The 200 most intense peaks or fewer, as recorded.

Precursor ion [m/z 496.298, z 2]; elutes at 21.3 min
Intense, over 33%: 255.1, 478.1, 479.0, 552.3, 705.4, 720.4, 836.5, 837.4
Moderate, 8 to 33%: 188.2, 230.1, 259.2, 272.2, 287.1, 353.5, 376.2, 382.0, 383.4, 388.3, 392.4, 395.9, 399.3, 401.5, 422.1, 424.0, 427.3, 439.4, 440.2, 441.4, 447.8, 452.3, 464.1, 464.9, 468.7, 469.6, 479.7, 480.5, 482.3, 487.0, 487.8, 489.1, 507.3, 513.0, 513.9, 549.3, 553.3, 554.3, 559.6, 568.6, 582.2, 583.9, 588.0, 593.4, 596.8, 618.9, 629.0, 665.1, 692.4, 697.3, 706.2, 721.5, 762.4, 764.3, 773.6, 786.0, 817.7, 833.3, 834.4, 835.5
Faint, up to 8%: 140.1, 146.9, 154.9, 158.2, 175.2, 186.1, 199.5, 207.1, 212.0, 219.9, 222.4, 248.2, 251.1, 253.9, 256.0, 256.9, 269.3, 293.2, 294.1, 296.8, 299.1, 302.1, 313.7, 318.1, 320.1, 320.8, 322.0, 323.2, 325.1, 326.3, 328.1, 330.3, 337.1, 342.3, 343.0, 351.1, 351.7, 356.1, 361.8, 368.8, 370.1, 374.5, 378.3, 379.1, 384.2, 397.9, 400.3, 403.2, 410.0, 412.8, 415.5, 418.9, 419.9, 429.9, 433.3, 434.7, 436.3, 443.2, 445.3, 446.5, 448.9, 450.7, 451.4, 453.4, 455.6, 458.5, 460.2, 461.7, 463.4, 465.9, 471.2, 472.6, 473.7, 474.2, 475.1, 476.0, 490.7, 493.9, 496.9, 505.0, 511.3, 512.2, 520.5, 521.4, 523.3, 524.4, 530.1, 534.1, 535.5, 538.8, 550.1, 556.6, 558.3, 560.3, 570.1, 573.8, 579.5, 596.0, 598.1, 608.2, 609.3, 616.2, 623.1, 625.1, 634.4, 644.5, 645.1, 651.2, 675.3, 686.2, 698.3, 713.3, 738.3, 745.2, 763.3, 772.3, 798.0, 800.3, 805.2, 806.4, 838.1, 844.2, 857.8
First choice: [+229.1629]-GPPAPAPR
ID confidence: 85%
Other contenders: none found
Modifications: a TMT 6/10/11-plex tag on the N-terminus | Molecular formula: C42[13C]4H75N12[15N]O11 | Calculated monoisotopic mass: 990.5814 Da | Share of listed intensity explained: 20% | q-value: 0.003 | Neutral mass: 990.581 Da
Peak assignments: 255.1 (y2-NH3) | 259.2 (a1) | 272.2 (y2) | 287.1 (b1) | 440.2 (y4) | 511.3 (y5) | 552.3 (b4) | 705.4 (y7) | 706.2 (y7 M+1) | 720.4 (b6) | 721.5 (b6 M+1)

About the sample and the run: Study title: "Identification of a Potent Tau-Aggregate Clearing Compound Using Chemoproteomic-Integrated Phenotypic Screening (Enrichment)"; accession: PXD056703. Species of origin: Homo sapiens. Sample conditions: strain: SH-SY5Y; material: cell lysate; extract: streptavidin enrichment of probe-labelled proteins. Proteolysis: trypsin. The fragmentation method was CID, and the measurements were made on Orbitrap Fusion Lumos. Fragment m/z values are accurate only to about 0.5.